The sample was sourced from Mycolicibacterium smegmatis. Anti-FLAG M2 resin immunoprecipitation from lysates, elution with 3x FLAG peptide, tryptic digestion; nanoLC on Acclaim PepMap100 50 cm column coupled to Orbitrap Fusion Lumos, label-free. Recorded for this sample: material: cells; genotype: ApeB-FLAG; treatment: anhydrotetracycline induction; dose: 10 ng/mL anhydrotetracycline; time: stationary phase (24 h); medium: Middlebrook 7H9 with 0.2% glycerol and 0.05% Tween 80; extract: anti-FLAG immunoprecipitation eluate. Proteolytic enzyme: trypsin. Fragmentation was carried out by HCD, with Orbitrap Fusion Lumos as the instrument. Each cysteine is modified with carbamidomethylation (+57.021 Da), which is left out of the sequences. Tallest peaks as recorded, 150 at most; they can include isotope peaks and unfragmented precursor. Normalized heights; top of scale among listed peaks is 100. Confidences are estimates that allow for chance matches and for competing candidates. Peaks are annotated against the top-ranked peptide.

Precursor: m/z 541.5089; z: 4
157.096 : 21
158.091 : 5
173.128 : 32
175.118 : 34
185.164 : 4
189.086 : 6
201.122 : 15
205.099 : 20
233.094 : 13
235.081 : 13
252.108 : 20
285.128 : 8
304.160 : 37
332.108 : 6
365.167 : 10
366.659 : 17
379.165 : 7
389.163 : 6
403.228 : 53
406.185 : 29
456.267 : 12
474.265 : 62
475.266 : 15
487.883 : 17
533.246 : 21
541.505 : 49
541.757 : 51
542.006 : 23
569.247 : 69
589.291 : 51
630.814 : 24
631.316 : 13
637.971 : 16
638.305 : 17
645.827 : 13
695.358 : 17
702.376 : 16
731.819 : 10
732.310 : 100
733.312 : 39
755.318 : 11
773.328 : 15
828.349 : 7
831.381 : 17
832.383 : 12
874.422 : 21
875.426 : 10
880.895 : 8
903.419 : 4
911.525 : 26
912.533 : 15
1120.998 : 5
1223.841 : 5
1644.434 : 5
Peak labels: 158.091 [y1-NH3]; 175.118 [y1]; 235.081 [b2-NH3]; 252.108 [b2]; 304.160 [y2]; 379.165 [b6^2]; 403.228 [y3]; 474.265 [y4]; 475.266 [y4 13C]; 487.883 [b12^3]; 541.505 [p^4]; 541.757 [p^4 13C]; 542.006 [p^4 13C2]; 589.291 [y5]; 630.814 [y11-NH3^2]; 631.316 [y11-NH3^2 13C]; 637.971 [y16^3]; 638.305 [y16^3 13C]; 702.376 [y6]; 874.422 [y8]; 875.426 [y8 13C]; 880.895 [b15^2]
Matches: {"NHDKDFEQFKGDLDAVER": "confident"}
Mass error: +1.7 ppm | From protein: Transmembrane protein (MSMEG2732, A4ZHS5) | Residues: 8-25 | Organism: Mycolicibacterium smegmatis
Probably mixed in: SLTSEDSAVYYCAR/3 at m/z 541.24, with 201.122 [b2]; 406.185 [y3]; 569.247 [y4]; 732.310 [y5]; 831.381 [y6]